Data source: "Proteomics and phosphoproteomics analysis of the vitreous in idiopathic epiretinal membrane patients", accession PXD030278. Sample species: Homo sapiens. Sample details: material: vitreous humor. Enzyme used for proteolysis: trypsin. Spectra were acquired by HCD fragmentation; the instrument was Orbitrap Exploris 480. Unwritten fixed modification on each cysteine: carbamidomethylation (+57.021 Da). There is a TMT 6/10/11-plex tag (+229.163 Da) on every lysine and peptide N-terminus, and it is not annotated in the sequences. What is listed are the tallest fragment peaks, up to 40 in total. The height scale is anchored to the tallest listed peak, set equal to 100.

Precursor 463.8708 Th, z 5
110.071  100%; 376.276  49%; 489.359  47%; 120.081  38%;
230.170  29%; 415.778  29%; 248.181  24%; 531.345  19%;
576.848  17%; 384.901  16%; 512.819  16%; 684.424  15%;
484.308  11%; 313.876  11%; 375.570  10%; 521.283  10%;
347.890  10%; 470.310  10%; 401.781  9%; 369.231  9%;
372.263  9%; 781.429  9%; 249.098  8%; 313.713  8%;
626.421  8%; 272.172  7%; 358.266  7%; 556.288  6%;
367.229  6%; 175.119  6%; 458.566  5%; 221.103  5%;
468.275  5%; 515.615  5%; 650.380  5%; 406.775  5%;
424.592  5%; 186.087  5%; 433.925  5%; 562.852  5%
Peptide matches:
* KGVSHGQFFDQHLK (firm, 99%)
PTMs: only the fixed ones
Molecular formula: C98[13C]12H170N25[15N]3O26
Theoretical neutral mass: 2314.3155 Da
Precursor error: +0.9 ppm
Matched intensity: 70%
Backbone bonds with an ion: 10 of 13
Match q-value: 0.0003
Taxon: Homo sapiens
Residues the ladder does not order: K1-V3, F9-D10
Assignments:
| m/z | ion |
|---|---|
| 110.07 | H immonium |
| 120.08 | F immonium |
| 186.09 | int(GQ) |
| 230.17 | tag ion |
| 313.71 | y3++ |
| 358.27 | y1-H2O |
| 369.23 | y4-NH3++ |
| 372.26 | b3++ |
| 376.28 | y1 |
| 384.90 | b7+++ |
| 406.78 | b4-H2O++ |
| 415.78 | b4++ |
| 433.93 | b8+++ |
| 484.31 | b5++ |
| 489.36 | y2 |
| 512.82 | b6++ |
| 576.85 | b7++ |
| 626.42 | y3 |
| 650.38 | b8++ |
| 781.43 | b10++ |